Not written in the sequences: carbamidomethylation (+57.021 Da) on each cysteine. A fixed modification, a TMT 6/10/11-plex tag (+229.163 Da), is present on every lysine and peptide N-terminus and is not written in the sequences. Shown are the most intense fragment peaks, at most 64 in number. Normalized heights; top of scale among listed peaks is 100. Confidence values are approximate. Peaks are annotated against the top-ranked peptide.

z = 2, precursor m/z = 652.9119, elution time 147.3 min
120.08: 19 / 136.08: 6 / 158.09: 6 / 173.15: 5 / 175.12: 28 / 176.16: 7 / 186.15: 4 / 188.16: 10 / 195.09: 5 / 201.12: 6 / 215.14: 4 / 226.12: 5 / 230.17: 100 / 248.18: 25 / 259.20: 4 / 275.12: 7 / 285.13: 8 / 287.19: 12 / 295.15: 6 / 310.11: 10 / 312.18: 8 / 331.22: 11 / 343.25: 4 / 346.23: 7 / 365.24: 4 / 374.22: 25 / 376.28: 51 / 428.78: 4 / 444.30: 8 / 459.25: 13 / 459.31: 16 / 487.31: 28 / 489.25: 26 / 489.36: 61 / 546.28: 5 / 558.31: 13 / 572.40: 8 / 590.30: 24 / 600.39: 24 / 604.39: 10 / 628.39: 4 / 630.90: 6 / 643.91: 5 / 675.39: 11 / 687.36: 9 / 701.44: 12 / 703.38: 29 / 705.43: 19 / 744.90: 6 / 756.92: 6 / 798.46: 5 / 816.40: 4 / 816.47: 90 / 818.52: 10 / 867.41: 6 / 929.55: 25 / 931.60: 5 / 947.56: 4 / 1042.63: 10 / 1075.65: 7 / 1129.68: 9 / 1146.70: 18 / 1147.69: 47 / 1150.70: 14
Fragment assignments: SL internal (201.12), LT internal (215.14), cleaved tag (230.17), a1 (259.20), b1 (287.19), a2 (346.23), b2 (374.22), y1 (376.28), a3 (459.31), b3 (487.31), y2 (489.36), a4 (572.40), b4 (600.39), y3 (604.39), parent-18^2 (643.91), b5 (701.44), y4 (705.43), b6-18 (798.46), b6 (816.47), y5 (818.52), b7 (929.55), y6 (931.60)
Suggested sequence: GSLLTDIK
Match confidence: confident
Chemical formula: C53[13C]8H107N11[15N]2O17
Monoisotopic mass: 1303.8117 Da
Matched intensity: 53%
Backbone bonds with an ion: 7 of 7
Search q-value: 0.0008
Protein: Protein Shroom3 (SHROOM3, Q8TF72)
Observed mass: 1303.809 Da
Order not shown by the fragments: none
Likely also present: SGDTLLLLHHGDFSAEEVFHR, charge 4, m/z 653.09; its peaks: y1 (175.12), y2 (312.18), y3 (459.25), b3 (489.25), y4 (558.31), b4 (590.30), y5 (687.36), b5 (703.38), y6 (816.40), b8 (1042.63)

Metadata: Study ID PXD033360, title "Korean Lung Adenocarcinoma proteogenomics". Origin (species): Homo sapiens. Conditions of this sample: material: lung tissue; clinical group: never-smoker lung adenocarcinoma without EGFR or ALK alteration; extract: tryptic peptides, high-pH reversed-phase fraction, global proteome; fraction: 12. Digestion was done with trypsin. Instrument used: Q Exactive. Fragmentation used: HCD.